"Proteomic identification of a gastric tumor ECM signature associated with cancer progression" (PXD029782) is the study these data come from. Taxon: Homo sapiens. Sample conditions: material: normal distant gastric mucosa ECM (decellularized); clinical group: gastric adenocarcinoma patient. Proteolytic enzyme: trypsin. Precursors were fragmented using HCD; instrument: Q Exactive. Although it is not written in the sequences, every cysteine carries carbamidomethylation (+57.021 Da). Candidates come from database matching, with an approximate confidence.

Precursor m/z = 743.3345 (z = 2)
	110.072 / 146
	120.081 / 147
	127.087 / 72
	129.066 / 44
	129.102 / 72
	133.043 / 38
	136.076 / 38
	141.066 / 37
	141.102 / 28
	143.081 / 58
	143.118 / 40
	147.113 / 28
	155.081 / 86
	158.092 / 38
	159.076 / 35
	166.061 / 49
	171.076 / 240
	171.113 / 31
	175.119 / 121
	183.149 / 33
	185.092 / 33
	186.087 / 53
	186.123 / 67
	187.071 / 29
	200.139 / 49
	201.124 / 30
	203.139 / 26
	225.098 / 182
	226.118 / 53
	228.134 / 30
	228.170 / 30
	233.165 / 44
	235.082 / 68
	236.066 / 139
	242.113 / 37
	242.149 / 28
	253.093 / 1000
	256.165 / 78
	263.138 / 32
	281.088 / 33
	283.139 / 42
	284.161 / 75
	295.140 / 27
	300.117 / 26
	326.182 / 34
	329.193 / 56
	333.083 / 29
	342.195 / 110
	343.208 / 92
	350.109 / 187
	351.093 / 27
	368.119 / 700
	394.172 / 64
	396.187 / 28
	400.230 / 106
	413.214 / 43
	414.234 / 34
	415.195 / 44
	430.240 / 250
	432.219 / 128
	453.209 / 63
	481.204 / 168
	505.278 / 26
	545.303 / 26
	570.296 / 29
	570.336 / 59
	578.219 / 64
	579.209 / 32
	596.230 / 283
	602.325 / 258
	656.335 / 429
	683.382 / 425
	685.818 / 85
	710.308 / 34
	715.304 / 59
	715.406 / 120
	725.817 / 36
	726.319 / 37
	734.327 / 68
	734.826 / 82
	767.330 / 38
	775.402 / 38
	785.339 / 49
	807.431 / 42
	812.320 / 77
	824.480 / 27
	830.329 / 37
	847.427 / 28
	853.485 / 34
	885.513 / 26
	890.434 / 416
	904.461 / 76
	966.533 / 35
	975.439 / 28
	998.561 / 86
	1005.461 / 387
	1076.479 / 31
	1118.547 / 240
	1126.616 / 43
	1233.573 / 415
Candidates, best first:
#1 DHDLDFSPESPAR [99%]
Mods: none
Formula: C63H92N18O24
Theoretical neutral mass: 1484.6532 Da
Error: +0.8 ppm
Explained intensity: 58%
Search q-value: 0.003
Organism: Homo sapiens
Peak annotations: immonium H 110.072, immonium F 120.081, y1-NH3 158.092, y1 175.119, internal SP 185.092, a2 225.098, b2-H2O 235.082, b2 253.093, y3-NH3 326.182, y3 343.208, b3-H2O 350.109, b3 368.119, y4-NH3 413.214, y4 430.240, a4 453.209, b4 481.204, b5-H2O 578.219, b5 596.230, y6 656.335, y12++ 685.818, precursor-H2O++ 734.327, precursor-NH3++ 734.826, b7-H2O 812.320, b7 830.329, y8 890.434, y9 1005.461, y10 1118.547, y11 1233.573